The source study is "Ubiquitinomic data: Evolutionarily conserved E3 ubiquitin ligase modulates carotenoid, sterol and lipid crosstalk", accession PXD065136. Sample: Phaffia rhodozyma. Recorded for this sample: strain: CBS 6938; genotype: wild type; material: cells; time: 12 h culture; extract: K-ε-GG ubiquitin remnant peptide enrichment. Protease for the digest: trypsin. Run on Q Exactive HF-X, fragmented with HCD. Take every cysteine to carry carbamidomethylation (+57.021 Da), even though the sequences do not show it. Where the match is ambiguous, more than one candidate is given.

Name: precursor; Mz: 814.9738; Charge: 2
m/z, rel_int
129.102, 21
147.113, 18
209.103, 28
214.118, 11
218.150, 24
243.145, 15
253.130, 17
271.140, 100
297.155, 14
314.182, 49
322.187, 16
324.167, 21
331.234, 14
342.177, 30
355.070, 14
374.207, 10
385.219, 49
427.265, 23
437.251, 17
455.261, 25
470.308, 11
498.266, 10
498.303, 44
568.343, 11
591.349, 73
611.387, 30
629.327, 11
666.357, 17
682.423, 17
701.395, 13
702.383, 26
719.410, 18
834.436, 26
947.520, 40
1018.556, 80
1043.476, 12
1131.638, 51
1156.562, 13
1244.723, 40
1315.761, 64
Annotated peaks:
y1-H2O+ 129.102
y1+ 147.113
y2+ 218.150
b2-NH3+ 297.155
b2+ 314.182
y3+ 331.234
internal-PYL 374.207
b3+ 385.219
internal-K(gg)AL 427.265
a4+ 470.308
b4+ 498.303
y5+ 591.349
b5+ 611.387
b6+ 682.423
y6-NH3+ 702.383
y6+ 719.410
y7+ 834.436
y8+ 947.520
y9+ 1018.556
y10+ 1131.638
y11+ 1244.723
y12+ 1315.761
Hits:
* AK(gg)ALLALDQPYLAK (prob. 0.99)
Mods: a diglycine remnant of ubiquitin on K2 | Intensity explained: 66% | Backbone bonds with an ion: 11 of 13 | Protein match: Tetratricopeptide-like helical (A0A0F7SWD1) | Residues: 231-244 | Organism: Phaffia rhodozyma